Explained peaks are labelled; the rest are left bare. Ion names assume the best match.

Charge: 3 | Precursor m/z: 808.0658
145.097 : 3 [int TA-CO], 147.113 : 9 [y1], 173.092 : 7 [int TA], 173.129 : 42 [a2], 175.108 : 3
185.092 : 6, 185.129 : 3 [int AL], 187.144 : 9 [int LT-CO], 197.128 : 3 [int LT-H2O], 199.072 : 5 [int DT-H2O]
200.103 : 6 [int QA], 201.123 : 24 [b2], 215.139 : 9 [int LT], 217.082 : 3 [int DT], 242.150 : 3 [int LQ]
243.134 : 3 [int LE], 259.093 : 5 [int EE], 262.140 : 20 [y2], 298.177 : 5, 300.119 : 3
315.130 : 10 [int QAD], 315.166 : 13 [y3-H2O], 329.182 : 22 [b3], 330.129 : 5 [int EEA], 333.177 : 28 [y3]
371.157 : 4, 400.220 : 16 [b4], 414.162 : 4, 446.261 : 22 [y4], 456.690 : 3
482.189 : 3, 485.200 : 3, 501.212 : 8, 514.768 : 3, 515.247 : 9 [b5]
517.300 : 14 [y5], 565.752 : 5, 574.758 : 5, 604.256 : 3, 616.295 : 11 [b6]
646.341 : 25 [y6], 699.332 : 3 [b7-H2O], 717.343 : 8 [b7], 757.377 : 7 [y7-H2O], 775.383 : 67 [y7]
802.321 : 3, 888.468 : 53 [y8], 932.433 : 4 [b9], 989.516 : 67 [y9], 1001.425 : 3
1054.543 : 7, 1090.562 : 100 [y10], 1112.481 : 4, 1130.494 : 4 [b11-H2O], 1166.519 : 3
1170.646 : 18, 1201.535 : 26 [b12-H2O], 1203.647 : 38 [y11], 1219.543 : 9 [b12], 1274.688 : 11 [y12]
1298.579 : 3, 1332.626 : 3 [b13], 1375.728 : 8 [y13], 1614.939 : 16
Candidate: SLQADTTNTDTALTTLEEALADK
Confidence: secure, 99%
Molecular formula: C100H168N26O43 | Monoisotopic mass: 2421.1759 Da | Source protein: ELKS/Rab6-interacting/CAST family member 1 (Erc1, Q99MI1) | Residues the ladder does not order: S1-L2, N8-T9

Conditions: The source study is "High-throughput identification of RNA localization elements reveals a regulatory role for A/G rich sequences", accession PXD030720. Taxonomy: Mus musculus. The sample: material: RNA pull-down eluate from differentiated neuronal cell lysate; extract: desthiobiotinylated RNA affinity purification. Peptides were produced with trypsin as the protease. Analysis was carried out on Q Exactive HF. The peak lists were processed by MaxQuant, which moves fragments of known charge to their 1+ m/z.